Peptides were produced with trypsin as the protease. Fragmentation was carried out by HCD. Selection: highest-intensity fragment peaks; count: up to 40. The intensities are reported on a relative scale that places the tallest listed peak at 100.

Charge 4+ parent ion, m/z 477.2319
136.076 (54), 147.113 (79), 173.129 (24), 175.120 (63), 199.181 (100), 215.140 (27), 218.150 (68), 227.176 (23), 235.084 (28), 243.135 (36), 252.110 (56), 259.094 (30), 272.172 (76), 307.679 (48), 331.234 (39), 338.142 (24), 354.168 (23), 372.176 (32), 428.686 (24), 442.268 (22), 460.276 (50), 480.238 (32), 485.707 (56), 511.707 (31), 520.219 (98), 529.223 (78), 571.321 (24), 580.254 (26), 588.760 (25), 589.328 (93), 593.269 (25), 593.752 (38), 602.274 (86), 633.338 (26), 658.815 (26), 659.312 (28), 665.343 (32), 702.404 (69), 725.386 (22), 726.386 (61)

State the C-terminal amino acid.
Lysine (K).

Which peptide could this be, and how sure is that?
1. NHGLHHC[Carbamidomethyl]NSFLEELAK 99%

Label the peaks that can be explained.
147.113 y1, 215.140 internal-LE-CO, 218.150 y2, 235.084 b2-NH3, 243.135 internal-LE, 252.110 b2, 259.094 internal-EE, 331.234 y3, 354.168 internal-LEE-H2O, 372.176 internal-LEE, 428.686 b7^2, 442.268 y4-H2O, 460.276 y4, 485.707 b8^2, 520.219 b9-H2O^2, 529.223 b9^2, 593.752 b10-H2O^2, 702.404 y6